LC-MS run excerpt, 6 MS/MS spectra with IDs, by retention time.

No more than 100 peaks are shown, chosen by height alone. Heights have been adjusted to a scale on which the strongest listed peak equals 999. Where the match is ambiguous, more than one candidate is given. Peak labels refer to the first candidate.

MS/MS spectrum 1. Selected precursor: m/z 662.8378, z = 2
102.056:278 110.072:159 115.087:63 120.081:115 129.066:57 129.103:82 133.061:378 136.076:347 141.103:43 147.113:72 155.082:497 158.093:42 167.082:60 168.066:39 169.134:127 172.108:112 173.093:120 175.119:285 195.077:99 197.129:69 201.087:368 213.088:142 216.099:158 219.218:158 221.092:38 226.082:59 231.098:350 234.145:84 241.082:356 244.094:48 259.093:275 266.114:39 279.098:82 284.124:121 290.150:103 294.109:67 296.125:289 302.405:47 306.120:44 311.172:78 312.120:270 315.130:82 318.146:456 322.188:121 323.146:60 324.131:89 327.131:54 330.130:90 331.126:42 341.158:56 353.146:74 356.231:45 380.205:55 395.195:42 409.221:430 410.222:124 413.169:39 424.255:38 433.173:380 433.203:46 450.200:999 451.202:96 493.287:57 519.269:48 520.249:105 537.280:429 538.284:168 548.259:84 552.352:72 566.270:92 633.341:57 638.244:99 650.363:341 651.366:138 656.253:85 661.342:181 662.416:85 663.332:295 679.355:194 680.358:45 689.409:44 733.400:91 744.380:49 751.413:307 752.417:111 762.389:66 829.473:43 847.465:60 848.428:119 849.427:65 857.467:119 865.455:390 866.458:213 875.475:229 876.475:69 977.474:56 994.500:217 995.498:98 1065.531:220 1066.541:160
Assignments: 133.061 y1 +N, 296.125 y2 +Y, 353.146 y3 +G, 450.200 y4 +P, 324.131 b3 +EGH, 566.270 b4 +K[GG], 679.355 b5 +L, 875.475 b7 +PV, 279.098 y2-NH3, 433.173 y4-NH3, 306.120 b3-H2O, 548.259 b4-H2O, 857.467 b7-H2O, 102.056 a1, 318.146 PGY internal, 493.287 HK[GG]L internal, 552.352 K[GG]LPV internal, 110.072 immonium H, 136.076 immonium Y, 451.202 y4 isotope, 680.358 b5 isotope, 876.475 b7 isotope
Likeliest peptide: EGHK[GG]LPVPGYN
How sure: 0.99
Could also be: none in contention
Error: +2.9 ppm
Matched intensity: 31%
Bond coverage: 7 of 10
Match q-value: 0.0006

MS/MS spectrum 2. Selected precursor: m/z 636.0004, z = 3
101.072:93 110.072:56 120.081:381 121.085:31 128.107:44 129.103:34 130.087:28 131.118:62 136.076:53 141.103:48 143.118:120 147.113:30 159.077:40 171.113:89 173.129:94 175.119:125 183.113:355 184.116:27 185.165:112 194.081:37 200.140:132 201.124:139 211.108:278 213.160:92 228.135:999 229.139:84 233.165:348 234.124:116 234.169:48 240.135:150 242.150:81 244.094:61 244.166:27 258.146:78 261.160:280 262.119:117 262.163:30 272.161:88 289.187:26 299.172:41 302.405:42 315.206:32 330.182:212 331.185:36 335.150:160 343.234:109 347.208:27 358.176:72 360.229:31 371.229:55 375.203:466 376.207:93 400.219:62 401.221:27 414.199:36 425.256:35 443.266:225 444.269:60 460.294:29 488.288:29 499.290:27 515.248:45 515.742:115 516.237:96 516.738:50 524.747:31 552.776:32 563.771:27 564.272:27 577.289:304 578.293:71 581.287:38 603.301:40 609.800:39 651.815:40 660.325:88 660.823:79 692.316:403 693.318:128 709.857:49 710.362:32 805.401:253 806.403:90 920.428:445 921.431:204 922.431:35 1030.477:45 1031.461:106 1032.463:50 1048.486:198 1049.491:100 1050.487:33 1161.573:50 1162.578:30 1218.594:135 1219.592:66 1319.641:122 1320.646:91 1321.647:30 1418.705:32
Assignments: 175.119 y1 +R, 335.150 y2 +C[Carbamidomethyl], 577.289 y3 +K[GG], 692.316 y4 +D, 805.401 y5 +I, 920.428 y6 +D, 1048.486 y7 +Q, 524.747 y7++, 1161.573 y8 +L, 581.287 y8++, 1218.594 y9 +G, 609.800 y9++, 1319.641 y10 +T, 660.325 y10++, 1418.705 y11 +V, 709.857 y11++, 228.135 b2 +LN, 375.203 b3 +F, 488.288 b4 +I, 1030.477 y7-H2O, 1031.461 y7-NH3, 515.742 y7-H2O++, 516.237 y7-NH3++, 651.815 y10-NH3++, 211.108 b2-NH3, 358.176 b3-NH3, 200.140 a2, 347.208 a3, 460.294 a4, 143.118 GL-CO internal, 159.077 TG internal, 171.113 GL internal, 173.129 VT-CO internal, 183.113 VT-H2O internal, 185.165 IV-CO internal, 201.124 VT internal, 213.160 IV internal, 233.165 FI-CO internal, 234.124 NF-CO internal, 240.135 VTG-H2O internal, 242.150 LQ internal, 244.094 QD internal, 258.146 VTG internal, 261.160 FI internal, 262.119 NF internal, 272.161 TGL internal, 299.172 GLQ internal, 360.229 FIV internal, 371.229 IVTG internal, 400.219 TGLQ internal, 414.199 GLQD internal, 101.072 immonium Q, 120.081 immonium F, 121.085 immonium F isotope, 184.116 VT-H2O internal isotope, 229.139 b2 isotope, 234.169 FI-CO internal isotope, 262.163 FI internal isotope, 376.207 b3 isotope, 401.221 TGLQ internal isotope, 516.738 y7-NH3++ isotope, 578.293 y3 isotope, 660.823 y10++ isotope, 693.318 y4 isotope, 710.362 y11++ isotope, 806.403 y5 isotope, 921.431 y6 isotope, 922.431 y6 2nd isotope, 1032.463 y7-NH3 isotope, 1049.491 y7 isotope, 1050.487 y7 2nd isotope, 1162.578 y8 isotope, 1219.592 y9 isotope, 1320.646 y10 isotope, 1321.647 y10 2nd isotope
Likeliest peptide: LNFIVTGLQDIDK[GG]C[Carbamidomethyl]R
How sure: 0.99
Could also be: none in contention
Error: +0.8 ppm
Matched intensity: 87%
Bond coverage: 13 of 14
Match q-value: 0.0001

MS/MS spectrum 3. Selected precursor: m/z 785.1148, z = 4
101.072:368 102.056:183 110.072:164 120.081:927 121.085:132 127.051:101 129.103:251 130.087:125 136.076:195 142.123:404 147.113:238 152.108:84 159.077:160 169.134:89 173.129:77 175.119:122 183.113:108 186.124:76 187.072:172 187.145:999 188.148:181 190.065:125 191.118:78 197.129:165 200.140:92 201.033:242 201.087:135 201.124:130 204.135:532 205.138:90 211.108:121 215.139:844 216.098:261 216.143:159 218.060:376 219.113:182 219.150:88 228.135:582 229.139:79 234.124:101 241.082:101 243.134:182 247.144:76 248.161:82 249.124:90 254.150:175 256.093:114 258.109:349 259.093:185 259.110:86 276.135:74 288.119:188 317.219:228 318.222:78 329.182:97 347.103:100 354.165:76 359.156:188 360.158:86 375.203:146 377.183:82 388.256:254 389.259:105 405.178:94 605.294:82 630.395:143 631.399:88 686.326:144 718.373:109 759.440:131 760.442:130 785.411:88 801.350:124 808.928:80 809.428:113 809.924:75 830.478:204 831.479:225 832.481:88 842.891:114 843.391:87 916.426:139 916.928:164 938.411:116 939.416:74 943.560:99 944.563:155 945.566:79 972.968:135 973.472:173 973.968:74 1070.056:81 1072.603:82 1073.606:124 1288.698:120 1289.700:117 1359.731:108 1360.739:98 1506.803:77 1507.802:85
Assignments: 175.119 y1 +R, 686.326 y6, 801.350 y7 +D, 938.411 y8 +H, 842.891 y13++, 916.426 y14++ +F, 972.968 y15++ +I, 218.060 b2 +GC[Carbamidomethyl], 347.103 b3 +E, 190.065 a2, 101.072 immonium Q, 102.056 immonium E, 110.072 immonium H, 120.081 immonium F, 136.076 immonium Y, 121.085 immonium F isotope, 843.391 y13++ isotope, 916.928 y14++ isotope, 939.416 y8 isotope, 973.472 y15++ isotope, 973.968 y15++ 2nd isotope
Likeliest peptide: GC[Carbamidomethyl]EEIEFSQLIFK[GG]EDFLHDSYFGGR
How sure: 0.99
Could also be: none in contention
Error: +2.1 ppm
Matched intensity: 24%
Bond coverage: 9 of 24
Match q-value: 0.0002

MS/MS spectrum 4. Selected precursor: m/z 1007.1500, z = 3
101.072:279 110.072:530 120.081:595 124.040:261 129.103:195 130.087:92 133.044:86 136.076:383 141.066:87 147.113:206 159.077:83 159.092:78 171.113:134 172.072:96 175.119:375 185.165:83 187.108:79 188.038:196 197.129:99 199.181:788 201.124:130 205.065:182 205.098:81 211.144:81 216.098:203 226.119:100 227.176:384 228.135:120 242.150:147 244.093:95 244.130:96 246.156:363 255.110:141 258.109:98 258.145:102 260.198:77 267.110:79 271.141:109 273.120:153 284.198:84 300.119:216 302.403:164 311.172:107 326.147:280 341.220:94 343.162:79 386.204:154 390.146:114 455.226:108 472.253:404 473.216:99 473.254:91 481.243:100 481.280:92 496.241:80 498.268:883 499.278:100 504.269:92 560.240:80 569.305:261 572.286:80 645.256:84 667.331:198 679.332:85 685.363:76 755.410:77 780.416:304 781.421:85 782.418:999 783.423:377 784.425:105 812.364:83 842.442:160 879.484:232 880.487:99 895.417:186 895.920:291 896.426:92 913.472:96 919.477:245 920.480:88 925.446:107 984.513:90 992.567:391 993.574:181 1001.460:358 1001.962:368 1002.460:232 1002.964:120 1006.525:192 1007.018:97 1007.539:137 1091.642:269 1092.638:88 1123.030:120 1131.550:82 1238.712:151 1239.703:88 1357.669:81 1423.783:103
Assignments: 175.119 y1 +R, 498.268 y4 +PPE, 569.305 y5 +A, 755.410 y7 +SV, 842.442 y8 +S, 913.472 y9 +A, 984.513 y10 +A, 1131.550 y11 +M[Oxidation], 267.110 b2 +EH, 812.364 b7, 925.446 b8 +L, 481.243 y4-NH3, 258.145 SVA internal, 101.072 immonium Q, 110.072 immonium H, 120.081 immonium F, 133.044 immonium C(cam)
Likeliest peptide: EHM[Oxidation]AVDLLLTSFC[Carbamidomethyl]QNLM[Oxidation]AASSVAPPER
How sure: 0.90
Could also be: none in contention
Error: +1.1 ppm
Matched intensity: 22%
Bond coverage: 11 of 26
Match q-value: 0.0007

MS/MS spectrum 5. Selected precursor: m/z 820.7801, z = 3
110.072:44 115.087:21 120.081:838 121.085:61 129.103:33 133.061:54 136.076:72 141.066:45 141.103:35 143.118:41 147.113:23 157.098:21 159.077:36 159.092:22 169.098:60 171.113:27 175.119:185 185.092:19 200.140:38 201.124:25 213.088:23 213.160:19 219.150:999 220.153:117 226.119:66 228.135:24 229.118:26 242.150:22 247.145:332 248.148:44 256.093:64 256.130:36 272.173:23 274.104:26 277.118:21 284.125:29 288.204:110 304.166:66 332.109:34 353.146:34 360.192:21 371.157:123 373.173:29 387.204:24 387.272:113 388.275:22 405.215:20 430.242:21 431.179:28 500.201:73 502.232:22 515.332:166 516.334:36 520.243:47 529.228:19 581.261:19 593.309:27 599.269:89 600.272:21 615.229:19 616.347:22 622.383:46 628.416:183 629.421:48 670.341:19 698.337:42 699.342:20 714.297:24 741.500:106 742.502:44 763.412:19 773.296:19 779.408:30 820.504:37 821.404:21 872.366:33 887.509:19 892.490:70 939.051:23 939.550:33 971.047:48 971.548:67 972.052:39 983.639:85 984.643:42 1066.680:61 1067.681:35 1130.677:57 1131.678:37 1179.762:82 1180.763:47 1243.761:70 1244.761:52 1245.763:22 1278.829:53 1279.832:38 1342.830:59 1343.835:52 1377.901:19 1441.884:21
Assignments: 175.119 y1 +R, 288.204 y2 +L, 387.272 y3 +V, 515.332 y4 +Q, 628.416 y5 +L, 741.500 y6 +I, 983.639 y7 +K[GG], 1130.677 y8 +M[Oxidation], 1243.761 y9 +L, 622.383 y9++, 1342.830 y10 +V, 1441.884 y11 +V, 971.047 y16++, 247.145 b2 +FV, 304.166 b3 +G, 405.215 b4 +T, 520.243 b5 +D, 1066.680 y8-CH4SO, 1179.762 y9-CH4SO, 1278.829 y10-CH4SO, 1377.901 y11-CH4SO, 939.051 y16-CH4SO++, 387.204 b4-H2O, 502.232 b5-H2O, 219.150 a2, 129.103 VG-CO internal, 141.066 GT-H2O internal, 141.103 PA-CO internal, 157.098 VG internal, 159.077 GT internal, 169.098 PA internal, 185.092 DP-CO internal, 200.140 QV-CO internal, 201.124 EV-CO internal, 213.088 DP internal, 213.160 VL internal, 228.135 QV internal, 229.118 EV internal, 242.150 LQ internal, 256.093 GTD-H2O internal, 256.130 PAS internal, 274.104 GTD internal, 284.125 DPA internal, 332.109 SDE internal, 371.157 GTDP internal, 373.173 VGTD internal, 431.179 SDEV internal, 500.201 PASDE internal, 599.269 PASDEV internal, 616.347 LM[Oxidation]K[GG]I internal, 120.081 immonium F, 121.085 immonium F isotope, 220.153 a2 isotope, 248.148 b2 isotope, 388.275 y3 isotope, 516.334 y4 isotope, 600.272 PASDEV internal isotope, 629.421 y5 isotope, 742.502 y6 isotope, 939.550 y16-CH4SO++ isotope, 971.548 y16++ isotope, 972.052 y16++ 2nd isotope, 984.643 y7 isotope, 1067.681 y8-CH4SO isotope, 1131.678 y8 isotope, 1180.763 y9-CH4SO isotope, 1244.761 y9 isotope, 1245.763 y9 2nd isotope, 1279.832 y10-CH4SO isotope, 1343.835 y10 isotope
Likeliest peptide: FVGTDPASDEVVLM[Oxidation]K[GG]ILQVLR
How sure: 0.99
Could also be: none in contention
Error: +3.7 ppm
Matched intensity: 86%
Bond coverage: 15 of 20
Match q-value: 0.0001

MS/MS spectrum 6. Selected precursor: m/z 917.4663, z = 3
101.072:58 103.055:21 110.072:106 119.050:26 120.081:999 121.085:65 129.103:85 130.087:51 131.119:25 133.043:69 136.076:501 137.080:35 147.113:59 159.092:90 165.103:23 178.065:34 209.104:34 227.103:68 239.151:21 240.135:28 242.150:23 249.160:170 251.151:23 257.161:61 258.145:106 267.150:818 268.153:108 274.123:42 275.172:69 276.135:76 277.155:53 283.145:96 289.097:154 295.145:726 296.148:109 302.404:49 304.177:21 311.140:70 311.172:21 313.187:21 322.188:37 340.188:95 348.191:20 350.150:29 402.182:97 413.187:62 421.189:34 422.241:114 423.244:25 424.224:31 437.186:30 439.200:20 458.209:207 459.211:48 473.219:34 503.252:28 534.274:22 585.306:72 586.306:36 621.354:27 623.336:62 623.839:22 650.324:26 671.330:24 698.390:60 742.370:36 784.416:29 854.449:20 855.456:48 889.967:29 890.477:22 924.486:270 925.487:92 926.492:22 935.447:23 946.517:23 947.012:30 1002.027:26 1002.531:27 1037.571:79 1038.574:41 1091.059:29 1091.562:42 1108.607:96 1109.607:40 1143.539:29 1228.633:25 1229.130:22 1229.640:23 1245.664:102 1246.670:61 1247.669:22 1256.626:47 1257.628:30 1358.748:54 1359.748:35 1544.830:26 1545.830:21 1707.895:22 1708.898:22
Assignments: 147.113 y1 +K, 275.172 y2 +Q, 422.241 y3 +F, 585.306 y4 +Y, 698.390 y5 +L, 924.486 y7 +PE, 1037.571 y8 +L, 1108.607 y9 +A, 1245.664 y10 +H, 623.336 y10++, 1358.748 y11 +L, 1544.830 y12 +W, 1707.895 y13 +Y, 854.449 y13++, 889.967 y14++ +A, 946.517 y15++ +L, 1228.633 y19++, 295.145 b2 +FF, 458.209 b3 +Y, 129.103 y1-H2O, 130.087 y1-NH3, 257.161 y2-H2O, 258.145 y2-NH3, 1002.027 y16-NH3++, 267.150 a2, 209.104 HA internal, 227.103 PE internal, 242.150 QL internal, 249.160 YL-CO internal, 251.151 LH internal, 274.123 LC[Carbamidomethyl] internal, 276.135 FQ internal, 277.155 YL internal, 283.145 FY-CO internal, 289.097 C[Carbamidomethyl]Q internal, 311.140 FY internal, 313.187 QLA internal, 322.188 LHA internal, 340.188 LPE internal, 348.191 LAY internal, 350.150 YW internal, 402.182 LC[Carbamidomethyl]Q internal, 421.189 AYW internal, 424.224 FYL internal, 437.186 YLC[Carbamidomethyl] internal, 439.200 YFQ internal, 473.219 C[Carbamidomethyl]QLA internal, 503.252 PELY internal, 534.274 LAYW internal, 650.324 PELYF internal, 101.072 immonium Q, 110.072 immonium H, 120.081 immonium F, 133.043 immonium C(cam), 136.076 immonium Y, 159.092 immonium W, 121.085 immonium F isotope, 137.080 immonium Y isotope, 268.153 a2 isotope, 296.148 b2 isotope, 423.244 y3 isotope, 459.211 b3 isotope, 586.306 y4 isotope, 623.839 y10++ isotope, 925.487 y7 isotope, 926.492 y7 2nd isotope, 947.012 y15++ isotope, 1002.531 y16-NH3++ isotope, 1038.574 y8 isotope, 1109.607 y9 isotope, 1229.130 y19++ isotope, 1229.640 y19++ 2nd isotope, 1246.670 y10 isotope, 1247.669 y10 2nd isotope, 1359.748 y11 isotope, 1545.830 y12 isotope, 1708.898 y13 isotope
Likeliest peptide: FFYLC[Carbamidomethyl]QLAYWLHALPELYFQK
How sure: 0.99
Could also be: none in contention
Error: +0.1 ppm
Matched intensity: 91%
Bond coverage: 16 of 20
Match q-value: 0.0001

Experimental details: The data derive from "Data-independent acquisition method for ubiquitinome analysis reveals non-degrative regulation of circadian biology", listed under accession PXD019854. Organism(s): Homo sapiens. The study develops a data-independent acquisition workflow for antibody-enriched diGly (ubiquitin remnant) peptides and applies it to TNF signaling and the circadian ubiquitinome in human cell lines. Sample details: strain: U2OS; material: cells; treatment: MG132 (proteasome inhibitor); dose: 10 µM; time: 4 h; medium: DMEM with 10% fetal bovine serum; extract: diGly (K-ε-GG) antibody enrichment; fraction: pool P1. The peptides come from proteins digested with trypsin. Acquired on Q Exactive with HCD.